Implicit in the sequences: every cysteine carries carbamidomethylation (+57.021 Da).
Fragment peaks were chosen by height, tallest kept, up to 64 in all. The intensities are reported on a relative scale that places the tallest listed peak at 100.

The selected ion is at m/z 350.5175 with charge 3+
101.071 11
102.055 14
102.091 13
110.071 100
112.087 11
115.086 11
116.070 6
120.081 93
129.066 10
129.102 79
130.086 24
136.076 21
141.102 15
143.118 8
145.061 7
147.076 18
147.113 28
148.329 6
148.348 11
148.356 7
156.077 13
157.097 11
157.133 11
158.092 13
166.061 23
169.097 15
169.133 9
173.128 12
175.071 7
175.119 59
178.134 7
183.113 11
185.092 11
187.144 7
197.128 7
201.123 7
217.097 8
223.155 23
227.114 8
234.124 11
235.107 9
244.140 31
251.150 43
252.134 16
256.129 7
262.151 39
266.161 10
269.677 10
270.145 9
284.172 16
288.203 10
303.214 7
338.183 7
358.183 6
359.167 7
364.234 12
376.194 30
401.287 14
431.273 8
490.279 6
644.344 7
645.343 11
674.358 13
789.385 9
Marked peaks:
| m/z | ion |
|---|---|
| 101.071 | Q immonium |
| 102.055 | E immonium |
| 112.087 | R-NH3 immonium |
| 120.081 | F immonium |
| 158.092 | y1-NH3 |
| 175.119 | y1 |
| 303.214 | y2 |
| 431.273 | y3 |
| 674.358 | y6 |
| 789.385 | y7 |
Candidate sequences:
1. LFDGGEQKR (99%)
Mods: none | Molecular formula: C45H72N14O15 | Observed mass: 1048.531 Da | Residues the ladder does not order: L1-F2, G4-E6

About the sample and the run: Proteolysis was carried out with trypsin. Instrument: Orbitrap Fusion Lumos; fragmentation: HCD.